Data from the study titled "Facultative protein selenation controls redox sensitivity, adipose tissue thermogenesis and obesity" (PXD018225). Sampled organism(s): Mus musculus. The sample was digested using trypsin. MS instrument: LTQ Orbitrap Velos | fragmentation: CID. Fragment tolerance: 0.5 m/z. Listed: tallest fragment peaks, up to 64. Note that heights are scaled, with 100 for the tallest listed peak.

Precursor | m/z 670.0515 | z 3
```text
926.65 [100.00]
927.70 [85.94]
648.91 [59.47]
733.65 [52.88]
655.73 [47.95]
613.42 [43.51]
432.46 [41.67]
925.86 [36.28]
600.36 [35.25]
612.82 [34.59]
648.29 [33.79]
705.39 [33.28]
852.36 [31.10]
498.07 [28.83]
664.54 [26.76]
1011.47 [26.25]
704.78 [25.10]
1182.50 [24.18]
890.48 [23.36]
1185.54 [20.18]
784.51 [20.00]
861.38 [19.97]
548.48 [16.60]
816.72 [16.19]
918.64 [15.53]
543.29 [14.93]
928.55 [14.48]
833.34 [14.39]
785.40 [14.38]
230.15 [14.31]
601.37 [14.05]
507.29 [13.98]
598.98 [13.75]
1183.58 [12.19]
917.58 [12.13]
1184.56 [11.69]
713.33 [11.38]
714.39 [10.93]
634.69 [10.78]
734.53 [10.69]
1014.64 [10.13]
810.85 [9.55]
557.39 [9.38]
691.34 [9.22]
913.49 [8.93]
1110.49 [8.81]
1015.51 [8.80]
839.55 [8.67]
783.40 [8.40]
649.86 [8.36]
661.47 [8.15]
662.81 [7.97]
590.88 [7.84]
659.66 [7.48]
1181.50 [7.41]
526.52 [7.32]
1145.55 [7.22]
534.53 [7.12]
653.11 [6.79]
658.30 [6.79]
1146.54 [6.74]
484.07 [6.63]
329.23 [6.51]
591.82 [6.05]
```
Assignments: y5 at 543.29 | y6 at 600.36 | y7 at 713.33 | y8 at 784.51 | y9 at 913.49 | y10 at 1014.64 | y11 at 1145.55 | y13 2+ at 816.72 | b3 2+ at 432.46 | b4 2+ at 498.07 | b5 2+ at 548.48 | b6 2+ at 612.82 | b7 2+ at 648.29 | b8 2+ at 705.39 | b9 2+ at 733.65 | b11 2+ at 810.85 | b12 2+ at 861.38 | b13 2+ at 917.58 | y6 13C at 601.37
Possible sequences:
- (tmt)-FK(tmt)EMTEALGPGTIR [99%]
Molecular formula: C84[13C]8H152N20[15N]2O25S; Explained intensity: 33%; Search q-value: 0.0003; Source protein: Major vault protein (Mvp, Q9EQK5); Location: 795-808; Organism: Mus musculus; Precursor neutral mass: 2007.133 Da